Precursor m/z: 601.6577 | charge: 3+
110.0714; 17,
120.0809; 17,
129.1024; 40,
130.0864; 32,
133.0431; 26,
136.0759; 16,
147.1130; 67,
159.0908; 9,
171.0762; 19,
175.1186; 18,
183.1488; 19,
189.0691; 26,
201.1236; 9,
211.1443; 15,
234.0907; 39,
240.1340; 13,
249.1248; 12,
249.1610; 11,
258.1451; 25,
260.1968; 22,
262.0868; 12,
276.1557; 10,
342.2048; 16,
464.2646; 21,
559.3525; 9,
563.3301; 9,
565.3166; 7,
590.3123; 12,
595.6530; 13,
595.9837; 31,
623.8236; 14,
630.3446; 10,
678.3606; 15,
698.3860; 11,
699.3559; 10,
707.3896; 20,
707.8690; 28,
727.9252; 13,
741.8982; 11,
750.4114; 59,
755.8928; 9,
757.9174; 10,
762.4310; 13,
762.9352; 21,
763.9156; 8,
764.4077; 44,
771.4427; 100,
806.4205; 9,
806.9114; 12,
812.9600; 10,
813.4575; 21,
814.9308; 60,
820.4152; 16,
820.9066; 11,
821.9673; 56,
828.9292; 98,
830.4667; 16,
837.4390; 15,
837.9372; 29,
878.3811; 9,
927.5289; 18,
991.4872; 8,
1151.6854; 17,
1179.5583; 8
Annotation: 120.0809: immonium F, 129.1024: y1-H2O, 130.0864: y1-NH3, 133.0431: a1, 147.1130: y1, 234.0907: a2, 258.1451: y2-H2O, 262.0868: b2, 276.1557: y2, 342.2048: int ELV, 595.6530: p-H2O(3+), 595.9837: p-NH3(3+), 623.8236: b10(2+), 699.3559: b12-NH3(2+), 707.8690: b12(2+), 727.9252: y12(2+), 755.8928: b13-NH3(2+), 762.4310: y13-H2O(2+), 762.9352: y13-NH3(2+), 764.4077: b13(2+), 771.4427: y13(2+), 812.9600: y14-H2O(2+), 813.4575: y14-NH3(2+), 820.4152: b14-NH3(2+), 821.9673: y14(2+), 828.9292: b14(2+), 878.3811: b7, 1151.6854: y10
Best match: C[+57.0215]TSFRPELVRPALEK (0.99)
PTMs: carbamidomethylation on C1; Cleavages seen: 9 of 14; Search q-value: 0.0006; Cleavage: one end was not made by the enzyme

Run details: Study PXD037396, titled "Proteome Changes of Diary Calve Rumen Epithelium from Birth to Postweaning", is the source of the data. Sample source (organism): Bos taurus. Sample conditions: strain: Holstein; material: rumen epithelium. Digestion: trypsin. Instrument: Q Exactive HF; fragmentation: HCD.